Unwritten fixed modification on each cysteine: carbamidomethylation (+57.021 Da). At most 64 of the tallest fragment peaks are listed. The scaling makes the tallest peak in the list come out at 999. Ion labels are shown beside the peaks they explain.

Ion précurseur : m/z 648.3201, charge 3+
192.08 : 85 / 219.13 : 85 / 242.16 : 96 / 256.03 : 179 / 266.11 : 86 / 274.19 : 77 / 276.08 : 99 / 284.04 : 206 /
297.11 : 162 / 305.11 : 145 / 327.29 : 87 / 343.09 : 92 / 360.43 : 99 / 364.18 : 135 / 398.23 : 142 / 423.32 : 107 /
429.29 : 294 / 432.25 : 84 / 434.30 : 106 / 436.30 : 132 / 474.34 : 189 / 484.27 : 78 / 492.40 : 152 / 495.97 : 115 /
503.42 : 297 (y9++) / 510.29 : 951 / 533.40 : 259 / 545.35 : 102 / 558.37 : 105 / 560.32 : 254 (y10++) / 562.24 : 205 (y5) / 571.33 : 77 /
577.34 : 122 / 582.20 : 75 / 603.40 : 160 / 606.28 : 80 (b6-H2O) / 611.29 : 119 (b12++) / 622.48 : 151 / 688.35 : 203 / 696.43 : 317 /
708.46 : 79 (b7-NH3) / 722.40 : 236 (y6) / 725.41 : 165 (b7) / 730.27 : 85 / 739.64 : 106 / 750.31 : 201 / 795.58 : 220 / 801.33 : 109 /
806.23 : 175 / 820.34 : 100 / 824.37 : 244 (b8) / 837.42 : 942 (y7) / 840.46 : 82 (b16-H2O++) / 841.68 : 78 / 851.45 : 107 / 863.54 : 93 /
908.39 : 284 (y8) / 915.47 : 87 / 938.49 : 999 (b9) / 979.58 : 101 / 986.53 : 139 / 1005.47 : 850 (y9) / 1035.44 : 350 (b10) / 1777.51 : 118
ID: NTAHTVTVNPADCNTTVK - fairly confident
Elemental formula: C79H131N25O30S
Mass error: +8.8 ppm
Matched intensity: 42%
Backbone bonds with an ion: 7 of 17
Protein's organism: Leishmania donovani
Order taken from the database: N1-T7, N14-K18

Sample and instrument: Taxon: Leishmania donovani. Conditions of this sample: strain: HU3; material: promastigote cells; time: mid-logarithmic growth phase; medium: RPMI with 10% fetal bovine serum and hemin. The enzyme used for digestion was trypsin. These spectra were measured on LTQ Orbitrap Velos. Fragments were measured at unit resolution, so match them within 0.5 m/z.